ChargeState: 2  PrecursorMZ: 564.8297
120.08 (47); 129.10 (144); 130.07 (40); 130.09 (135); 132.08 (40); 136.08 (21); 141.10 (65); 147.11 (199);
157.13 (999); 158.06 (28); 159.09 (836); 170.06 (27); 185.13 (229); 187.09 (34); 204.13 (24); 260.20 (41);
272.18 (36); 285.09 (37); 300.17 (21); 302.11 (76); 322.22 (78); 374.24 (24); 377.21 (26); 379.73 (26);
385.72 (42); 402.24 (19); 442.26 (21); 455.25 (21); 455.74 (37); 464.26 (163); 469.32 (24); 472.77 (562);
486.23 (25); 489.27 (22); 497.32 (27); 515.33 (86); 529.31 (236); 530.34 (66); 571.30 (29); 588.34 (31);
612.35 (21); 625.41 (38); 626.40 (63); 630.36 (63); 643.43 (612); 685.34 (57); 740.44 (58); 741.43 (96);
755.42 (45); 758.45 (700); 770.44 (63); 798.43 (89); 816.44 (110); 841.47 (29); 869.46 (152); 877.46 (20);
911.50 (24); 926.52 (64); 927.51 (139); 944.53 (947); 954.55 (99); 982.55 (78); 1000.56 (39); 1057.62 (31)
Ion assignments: 129.10 [y1-H2O] | 130.09 [y1-NH3] | 147.11 [y1] | 157.13 [a2] | 159.09 [W immonium] | 185.13 [b2] | 260.20 [y2] | 272.18 [internal LW-CO] | 300.17 [internal LW] | 302.11 [internal WD] | 322.22 [y5++] | 374.24 [y3] | 379.73 [y6++] | 464.26 [y7-NH3++] | 472.77 [y7++] | 486.23 [b4] | 497.32 [internal LRNL] | 529.31 [y8++] | 530.34 [y4] | 571.30 [internal WDLR] | 626.40 [y5-NH3] | 643.43 [y5] | 740.44 [y6-H2O] | 741.43 [y6-NH3] | 755.42 [b6] | 758.45 [y6] | 841.47 [a7] | 869.46 [b7] | 926.52 [y7-H2O] | 927.51 [y7-NH3] | 944.53 [y7] | 954.55 [a8] | 982.55 [b8] | 1057.62 [y8]
Interpretation: ALWDLRNLK (confident)
Modifications: none
Formula: C52H85N15O13
Monoisotopic mass: 1127.6451 Da
Mass error: -0.2 ppm

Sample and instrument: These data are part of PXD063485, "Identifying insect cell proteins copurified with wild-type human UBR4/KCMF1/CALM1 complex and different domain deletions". The sample derives from Trichoplusia ni. The sample: strain: High Five cells; material: purified recombinant human UBR4/KCMF1/CALM1 complex with copurified insect proteins; extract: HisTrap affinity and size-exclusion purification. The protease used was trypsin. Mass spectrometer Orbitrap Exploris 480, fragmentation HCD.